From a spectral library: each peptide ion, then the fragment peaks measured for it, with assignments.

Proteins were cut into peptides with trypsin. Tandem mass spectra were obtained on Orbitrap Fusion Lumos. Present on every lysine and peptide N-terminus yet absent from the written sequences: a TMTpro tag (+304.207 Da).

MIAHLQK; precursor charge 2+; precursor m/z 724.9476
226.8161 / 100
226.8323 / 22
228.3256 / 9
292.0067 / 9
305.2149 / 10 <tag ion>
332.0237 / 8
413.2232 / 9
420.2411 / 10
436.2556 / 16 <b1+>
445.4274 / 9
451.3206 / 25 <y1+>
463.8444 / 8
477.0329 / 10
521.2239 / 10
549.3397 / 12 <b2+>
579.3777 / 19 <y2+>
620.3776 / 9 <b3+>
692.4629 / 20 <y3+>
745.3525 / 14
757.4344 / 22 <b4+>
900.5546 / 9 <y5+>
1029.5712 / 17
1156.1466 / 16
1174.1390 / 9
1288.7361 / 28
Estimated confidence: 0.99